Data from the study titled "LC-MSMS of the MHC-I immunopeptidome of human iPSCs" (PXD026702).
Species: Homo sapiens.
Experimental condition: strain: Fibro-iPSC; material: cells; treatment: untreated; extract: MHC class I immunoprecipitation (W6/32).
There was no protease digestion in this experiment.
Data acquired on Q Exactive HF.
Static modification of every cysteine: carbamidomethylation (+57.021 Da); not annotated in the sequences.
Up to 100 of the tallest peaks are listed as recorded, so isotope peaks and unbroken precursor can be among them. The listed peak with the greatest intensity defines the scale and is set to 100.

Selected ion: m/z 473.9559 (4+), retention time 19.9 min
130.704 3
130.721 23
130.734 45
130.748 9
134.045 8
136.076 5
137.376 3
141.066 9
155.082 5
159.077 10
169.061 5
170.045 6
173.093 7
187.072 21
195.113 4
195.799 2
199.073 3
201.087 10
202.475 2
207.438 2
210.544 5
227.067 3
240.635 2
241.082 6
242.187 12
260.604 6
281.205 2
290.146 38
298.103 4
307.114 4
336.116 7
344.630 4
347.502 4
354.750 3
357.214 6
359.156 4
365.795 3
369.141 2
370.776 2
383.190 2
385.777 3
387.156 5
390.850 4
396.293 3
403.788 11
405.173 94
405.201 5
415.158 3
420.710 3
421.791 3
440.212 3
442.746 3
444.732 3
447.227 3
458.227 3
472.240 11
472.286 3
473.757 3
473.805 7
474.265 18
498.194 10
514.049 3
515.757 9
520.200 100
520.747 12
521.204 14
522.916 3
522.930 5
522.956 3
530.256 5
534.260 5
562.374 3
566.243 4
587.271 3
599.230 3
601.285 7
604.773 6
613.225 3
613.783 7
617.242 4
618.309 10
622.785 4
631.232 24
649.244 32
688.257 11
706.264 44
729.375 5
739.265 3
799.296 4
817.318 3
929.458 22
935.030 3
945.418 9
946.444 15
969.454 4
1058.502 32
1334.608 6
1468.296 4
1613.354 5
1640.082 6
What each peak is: 520.200 = y4, 405.173 = y3, 706.264 = y6, 290.146 = y2, 1058.502 = b9, 649.244 = y5, 631.232 = y5-H2O, 929.458 = b8, 187.072 = int EG, 521.204 = y4 M+1, 520.747 = b9-H2O(2+), 242.187 = b2, 472.240 = b4, 688.257 = y6-H2O, 201.087 = int EA, 159.077 = int EG-CO, 134.045 = y1, 601.285 = b5, 173.093 = int EA-CO, 613.783 = b11-H2O(2+), 260.604 = y4(2+), 357.214 = b3, 169.061 = int EG-H2O, 729.375 = b6, 622.785 = b11(2+), 344.630 = y6-H2O(2+), 359.156 = int KDD, 458.227 = int EKEA, 420.710 = b7-H2O(2+)
Ranked matches: {"IKDDEKEAEEGEDDRD": "99%"}
Chemical formula: C74H117N21O37
Theoretical neutral mass: 1891.7919 Da
Bonds covered: 13 of 15
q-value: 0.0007
Observed mass: 1891.794 Da
Residues the ladder does not order: I1-K2, E7-A8